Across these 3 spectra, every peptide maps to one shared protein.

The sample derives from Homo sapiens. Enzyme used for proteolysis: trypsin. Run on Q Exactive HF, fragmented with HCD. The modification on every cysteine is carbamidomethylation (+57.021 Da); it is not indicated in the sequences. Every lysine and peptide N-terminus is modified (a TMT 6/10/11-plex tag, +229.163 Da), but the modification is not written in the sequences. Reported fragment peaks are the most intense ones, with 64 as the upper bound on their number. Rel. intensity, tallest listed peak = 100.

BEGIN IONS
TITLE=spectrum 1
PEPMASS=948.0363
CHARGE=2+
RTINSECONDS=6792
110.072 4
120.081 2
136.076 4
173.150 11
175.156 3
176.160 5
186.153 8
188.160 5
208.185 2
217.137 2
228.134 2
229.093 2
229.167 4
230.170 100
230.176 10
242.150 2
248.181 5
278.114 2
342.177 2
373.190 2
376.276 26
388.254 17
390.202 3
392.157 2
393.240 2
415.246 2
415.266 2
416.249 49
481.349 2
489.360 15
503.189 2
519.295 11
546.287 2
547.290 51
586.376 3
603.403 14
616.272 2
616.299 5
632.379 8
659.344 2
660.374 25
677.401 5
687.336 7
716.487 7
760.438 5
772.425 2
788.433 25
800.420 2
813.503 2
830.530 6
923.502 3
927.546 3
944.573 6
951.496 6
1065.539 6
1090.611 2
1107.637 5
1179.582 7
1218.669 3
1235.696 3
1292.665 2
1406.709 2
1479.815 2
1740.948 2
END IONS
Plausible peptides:
1. WMIQYNNLNLK: 99%
Peaks accounted for: 136.08 [imm. Y] | 228.13 [int. NL] | 229.09 [int. NN] | 230.17 [whole tag] | 242.15 [int. IQ] | 278.11 [int. YN] | 342.18 [int. NNL] | 373.19 [int. MIQ] | 376.28 [y1] | 388.25 [a1] | 392.16 [int. YNN] | 416.25 [b1] | 489.36 [y2] | 519.30 [a2] | 547.29 [b2] | 586.38 [y3-NH3] | 603.40 [y3] | 632.38 [a3] | 660.37 [b3] | 716.49 [y4] | 760.44 [a4] | 788.43 [b4] | 813.50 [y5-NH3] | 830.53 [y5] | 923.50 [a5] | 927.55 [y6-NH3] | 944.57 [y6] | 951.50 [b5] | 1065.54 [b6] | 1090.61 [y7-NH3] | 1107.64 [y7] | 1179.58 [b7] | 1218.67 [y8-NH3] | 1235.70 [y8] | 1292.67 [b8] | 1406.71 [b9] | 1479.82 [y10]

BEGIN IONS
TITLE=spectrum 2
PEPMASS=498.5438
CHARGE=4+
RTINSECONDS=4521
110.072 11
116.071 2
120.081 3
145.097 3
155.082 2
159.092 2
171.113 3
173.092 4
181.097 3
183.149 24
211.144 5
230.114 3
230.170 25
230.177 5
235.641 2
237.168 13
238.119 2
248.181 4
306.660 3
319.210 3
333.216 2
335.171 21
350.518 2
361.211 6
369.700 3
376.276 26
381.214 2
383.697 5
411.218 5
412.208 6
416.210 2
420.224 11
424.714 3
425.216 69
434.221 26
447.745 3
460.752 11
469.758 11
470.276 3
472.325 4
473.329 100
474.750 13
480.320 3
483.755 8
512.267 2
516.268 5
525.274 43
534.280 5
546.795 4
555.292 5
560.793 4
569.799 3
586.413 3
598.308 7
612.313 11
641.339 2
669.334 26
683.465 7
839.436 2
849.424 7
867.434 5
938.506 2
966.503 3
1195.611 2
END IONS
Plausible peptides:
1. MHGGGPTVTAGLPLPK: 99%
Peaks accounted for: 110.07 [imm. H] | 145.10 [int. TA-CO] | 155.08 [int. GP] | 171.11 [int. GL] | 173.09 [int. TA] | 183.15 [int. LP-CO] | 211.14 [int. LP] | 230.11 [int. TAG] | 230.17 [whole tag] | 237.17 [y2++] | 306.66 [b4++] | 333.22 [a1] | 335.17 [b5++] | 361.21 [b1] | 376.28 [y1] | 383.70 [b6++] | 425.22 [b7-H2O++] | 434.22 [b7++] | 470.28 [a2] | 473.33 [y2] | 474.75 [b8-H2O++] | 483.76 [b8++] | 525.27 [b9-H2O++] | 534.28 [b9++] | 555.29 [b3] | 560.79 [b10-H2O++] | 569.80 [b10++] | 586.41 [y3] | 598.31 [b11++] | 612.31 [b4] | 641.34 [a5] | 669.33 [b5] | 683.47 [y4] | 839.44 [a7] | 849.42 [b7-H2O] | 867.43 [b7] | 938.51 [a8] | 966.50 [b8] | 1195.61 [b11]

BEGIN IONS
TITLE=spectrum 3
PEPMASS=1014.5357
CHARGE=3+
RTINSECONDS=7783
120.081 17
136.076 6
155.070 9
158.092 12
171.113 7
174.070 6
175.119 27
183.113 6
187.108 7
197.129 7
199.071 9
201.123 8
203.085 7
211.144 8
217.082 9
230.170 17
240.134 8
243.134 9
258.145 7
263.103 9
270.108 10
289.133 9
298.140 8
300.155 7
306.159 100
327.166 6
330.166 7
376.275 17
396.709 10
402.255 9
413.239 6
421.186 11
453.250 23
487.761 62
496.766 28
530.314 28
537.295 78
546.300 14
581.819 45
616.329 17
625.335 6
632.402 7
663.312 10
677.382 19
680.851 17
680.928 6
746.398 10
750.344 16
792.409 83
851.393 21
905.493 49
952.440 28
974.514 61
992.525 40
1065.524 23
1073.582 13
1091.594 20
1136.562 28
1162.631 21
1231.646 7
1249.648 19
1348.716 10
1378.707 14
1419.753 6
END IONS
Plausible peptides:
1. TAQFDISVASEIMAVLALTTSLEDMR: 99%
Peaks accounted for: 120.08 [imm. F] | 158.09 [y1-NH3] | 171.11 [int. VA] | 175.12 [y1] | 183.11 [int. IS-H2O] | 187.11 [int. SV] | 199.07 [int. SE-H2O] | 201.12 [int. IS] | 203.09 [int. MA] | 217.08 [int. SE] | 230.17 [whole tag] | 240.13 [int. SVA-H2O] | 243.13 [int. EI] | 258.15 [int. SVA] | 263.10 [int. FD] | 289.13 [y2-NH3] | 306.16 [y2] | 330.17 [int. SEI] | 402.26 [b2] | 421.19 [y3] | 530.31 [b3] | 663.31 [y5] | 677.38 [b4] | 750.34 [y6] | 792.41 [b5] | 851.39 [y7] | 905.49 [b6] | 952.44 [y8] | 974.51 [b7-H2O] | 992.53 [b7] | 1065.52 [y9] | 1073.58 [b8-H2O] | 1091.59 [b8] | 1136.56 [y10] | 1162.63 [b9] | 1231.65 [b10-H2O] | 1348.72 [y12] | 1378.71 [b11] | 1419.75 [y13]

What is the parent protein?
C-1-tetrahydrofolate synthase, cytoplasmic (MTHFD1, P11586).

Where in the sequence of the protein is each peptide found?
WMIQYNNLNLK (303-313), TAQFDISVASEIMAVLALTTSLEDMR (558-583), MHGGGPTVTAGLPLPK (706-721).

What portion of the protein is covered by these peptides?
Of the 935 residues in the protein, the peptides cover 53, or 6%.